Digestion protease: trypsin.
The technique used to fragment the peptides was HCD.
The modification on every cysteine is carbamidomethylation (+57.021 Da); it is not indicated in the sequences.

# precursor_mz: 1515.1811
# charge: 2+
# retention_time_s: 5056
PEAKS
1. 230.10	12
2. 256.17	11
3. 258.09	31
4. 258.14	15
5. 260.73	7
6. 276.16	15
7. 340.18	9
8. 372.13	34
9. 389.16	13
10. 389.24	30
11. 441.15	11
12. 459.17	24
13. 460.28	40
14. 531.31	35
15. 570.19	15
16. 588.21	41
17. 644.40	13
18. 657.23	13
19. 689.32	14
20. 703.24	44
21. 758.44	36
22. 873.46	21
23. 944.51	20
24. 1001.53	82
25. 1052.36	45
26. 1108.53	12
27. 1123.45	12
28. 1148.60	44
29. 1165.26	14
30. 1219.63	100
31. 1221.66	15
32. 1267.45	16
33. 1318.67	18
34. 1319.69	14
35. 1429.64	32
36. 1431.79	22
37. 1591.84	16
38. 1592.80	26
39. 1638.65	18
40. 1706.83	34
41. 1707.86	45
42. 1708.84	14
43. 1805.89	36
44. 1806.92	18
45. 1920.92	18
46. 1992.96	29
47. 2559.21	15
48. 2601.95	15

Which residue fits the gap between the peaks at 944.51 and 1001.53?
It works out to 57.02, which fits glycine (G) (residue mass 57.02).

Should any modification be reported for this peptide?
Nope.

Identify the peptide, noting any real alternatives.
TAPCNSEDYADVDCLVAFGADNIAAIEK
Reliability: very strong, 99%

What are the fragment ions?
230.10 [PC-CO internal] | 256.17 [IAA internal] | 258.09 [PC internal] | 258.14 [y2-H2O] | 276.16 [y2] | 372.13 [PCN internal] | 389.24 [y3] | 459.17 [PCNS internal] | 460.28 [y4] | 531.31 [y5] | 588.21 [PCNSE internal] | 644.40 [y6] | 703.24 [PCNSED internal] | 758.44 [y7] | 873.46 [y8] | 944.51 [y9] | 1001.53 [y10] | 1148.60 [y11] | 1219.63 [y12] | 1431.79 [y14] | 1706.83 [y16] | 1805.89 [y17] | 1920.92 [y18]